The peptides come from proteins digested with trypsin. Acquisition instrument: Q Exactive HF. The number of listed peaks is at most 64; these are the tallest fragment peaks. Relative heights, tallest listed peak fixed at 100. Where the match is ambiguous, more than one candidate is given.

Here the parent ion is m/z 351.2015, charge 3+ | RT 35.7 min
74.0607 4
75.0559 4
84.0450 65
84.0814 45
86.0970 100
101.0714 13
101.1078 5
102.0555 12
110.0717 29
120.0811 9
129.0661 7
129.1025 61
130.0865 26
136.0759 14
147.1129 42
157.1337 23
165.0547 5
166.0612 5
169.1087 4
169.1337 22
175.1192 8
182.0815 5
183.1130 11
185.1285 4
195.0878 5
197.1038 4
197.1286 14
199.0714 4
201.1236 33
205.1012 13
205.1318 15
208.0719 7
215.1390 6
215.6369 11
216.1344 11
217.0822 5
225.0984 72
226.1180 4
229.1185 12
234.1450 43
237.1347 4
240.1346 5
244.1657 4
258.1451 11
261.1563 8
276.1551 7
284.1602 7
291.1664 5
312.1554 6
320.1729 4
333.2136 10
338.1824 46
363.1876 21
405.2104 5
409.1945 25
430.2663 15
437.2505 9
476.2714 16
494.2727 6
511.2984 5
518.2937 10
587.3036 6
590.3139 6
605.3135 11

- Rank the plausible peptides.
  SHIVGQPVSK (99%)

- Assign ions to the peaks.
  imm L/I = 86.0970; b2 = 225.0984; imm Q-17 = 84.0450; y1-18 = 129.1025; b3 = 338.1824; imm K-17 = 84.0814; y2 = 234.1450; y1 = 147.1129; imm H = 110.0717; y1-17 = 130.0865; PV-28 internal = 169.1337; y4 = 430.2663; PV internal = 197.1286; imm Q = 101.0714; y2-18 = 216.1344; y4^2 = 215.6369; y3 = 333.2136; b4 = 437.2505; PVS internal = 284.1602; b5 = 494.2727; imm K = 101.1078; b3-18 = 320.1729; y1^2 = 74.0607; a2 = 197.1038; QP internal = 226.1180

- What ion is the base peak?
  m/z 86.0970 represents imm L/I, namely the immonium ion of leucine or isoleucine.

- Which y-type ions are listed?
  y1, y2, y3 and y4.

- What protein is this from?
  Bifunctional protein FolD (folD, Q99V34), residues 167 to 176.